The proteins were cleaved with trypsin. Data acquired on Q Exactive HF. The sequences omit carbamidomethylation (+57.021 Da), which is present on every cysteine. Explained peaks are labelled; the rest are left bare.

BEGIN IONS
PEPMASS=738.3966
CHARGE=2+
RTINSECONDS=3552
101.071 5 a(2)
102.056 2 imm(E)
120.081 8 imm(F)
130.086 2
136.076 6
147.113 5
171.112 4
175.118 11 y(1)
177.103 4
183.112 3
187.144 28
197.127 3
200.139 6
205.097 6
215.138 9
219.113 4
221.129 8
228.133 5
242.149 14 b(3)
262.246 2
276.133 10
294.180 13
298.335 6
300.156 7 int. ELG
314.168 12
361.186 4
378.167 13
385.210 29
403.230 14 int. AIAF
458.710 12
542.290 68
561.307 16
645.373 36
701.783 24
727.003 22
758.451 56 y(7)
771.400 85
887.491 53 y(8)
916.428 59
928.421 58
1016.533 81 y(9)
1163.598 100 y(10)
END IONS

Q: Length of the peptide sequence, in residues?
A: Peptide length = 14 residues.

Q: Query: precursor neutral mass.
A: Subtract 1.00728 from the m/z and multiply the result by 2: 1474.779 Da.

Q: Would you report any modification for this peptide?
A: No modification to report.

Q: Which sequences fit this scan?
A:
1. GAIAFEELGLTAQR | 0.99

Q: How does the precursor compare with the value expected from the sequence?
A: Since the calculated m/z is 738.3963, the error works out to +0.4 ppm.